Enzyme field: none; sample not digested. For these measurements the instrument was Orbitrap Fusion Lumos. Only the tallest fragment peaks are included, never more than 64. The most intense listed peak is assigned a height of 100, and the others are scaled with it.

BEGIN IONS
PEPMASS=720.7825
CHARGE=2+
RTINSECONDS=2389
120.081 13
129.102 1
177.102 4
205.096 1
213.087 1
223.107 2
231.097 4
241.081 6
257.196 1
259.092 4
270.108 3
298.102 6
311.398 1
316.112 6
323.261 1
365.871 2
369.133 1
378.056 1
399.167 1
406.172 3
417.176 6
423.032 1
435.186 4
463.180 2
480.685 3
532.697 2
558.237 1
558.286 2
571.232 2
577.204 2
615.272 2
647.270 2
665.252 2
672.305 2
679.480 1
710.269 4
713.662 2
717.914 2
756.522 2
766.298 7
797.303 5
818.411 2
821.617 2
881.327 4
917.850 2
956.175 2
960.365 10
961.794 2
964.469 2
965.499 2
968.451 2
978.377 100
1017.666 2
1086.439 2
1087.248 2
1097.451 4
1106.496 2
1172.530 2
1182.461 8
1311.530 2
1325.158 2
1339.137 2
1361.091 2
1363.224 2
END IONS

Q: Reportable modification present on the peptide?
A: None to report.

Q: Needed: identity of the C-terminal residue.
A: Y, that is, tyrosine.

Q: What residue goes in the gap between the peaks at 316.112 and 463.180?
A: The residue mass of phenylalanine (F) is 147.068, which matches the gap of 147.068.

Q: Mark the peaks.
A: 406.172 y3 +HSY; 665.252 y6 +GSD; 766.298 y7 +T; 881.327 y8 +D; 978.377 y9 +P; 1182.461 y11 +GF; 259.092 b2 +EE; 316.112 b3 +G; 463.180 b4 +F; 960.365 y9-18; 480.685 y9-18^2; 241.081 b2-18; 298.102 b3-18; 231.097 a2; 435.186 a4; 177.102 internal GF-28; 205.096 internal GF; 213.087 internal PD; 417.176 internal GFPD; 120.081 Imm-F

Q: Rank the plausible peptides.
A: EEGFPDTGSDHSY
Reliability: very high
Also possible: none found

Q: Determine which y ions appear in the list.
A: y3, y6, y7, y8, y9 and y11.